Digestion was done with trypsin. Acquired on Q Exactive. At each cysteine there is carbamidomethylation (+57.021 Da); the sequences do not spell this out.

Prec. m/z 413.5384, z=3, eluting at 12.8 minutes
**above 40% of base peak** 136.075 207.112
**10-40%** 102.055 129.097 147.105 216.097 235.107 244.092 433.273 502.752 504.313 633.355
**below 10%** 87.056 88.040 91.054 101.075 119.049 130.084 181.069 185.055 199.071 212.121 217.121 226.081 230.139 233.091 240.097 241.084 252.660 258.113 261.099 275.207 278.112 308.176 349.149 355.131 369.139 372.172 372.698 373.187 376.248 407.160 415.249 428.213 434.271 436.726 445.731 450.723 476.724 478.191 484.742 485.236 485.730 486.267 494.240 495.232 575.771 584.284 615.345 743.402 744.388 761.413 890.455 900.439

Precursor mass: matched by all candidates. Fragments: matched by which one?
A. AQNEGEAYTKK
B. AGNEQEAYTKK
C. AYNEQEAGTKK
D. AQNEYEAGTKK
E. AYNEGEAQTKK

Best fit: C

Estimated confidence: secure, 99%
Assignments: 87.06 [imm. N], 102.06 [imm. E], 130.08 [y1-17], 136.08 [imm. Y], 207.11 [a2], 216.10 [int NE-28], 226.08 [int NE-18], 235.11 [b2], 244.09 [int NE], 252.66 [y5^2+], 275.21 [y2], 278.11 [int YN], 308.18 [y6-18^2+], 349.15 [b3], 372.70 [y7-17^2+], 433.27 [y4], 436.73 [y8-18^2+], 445.73 [y8^2+], 478.19 [b4], 494.24 [y9-17^2+], 502.75 [y9^2+], 504.31 [y5], 575.77 [y10-17^2+], 584.28 [y10^2+], 615.35 [y6-18], 633.36 [y6], 743.40 [y7-18], 744.39 [y7-17], 761.41 [y7], 890.46 [y8]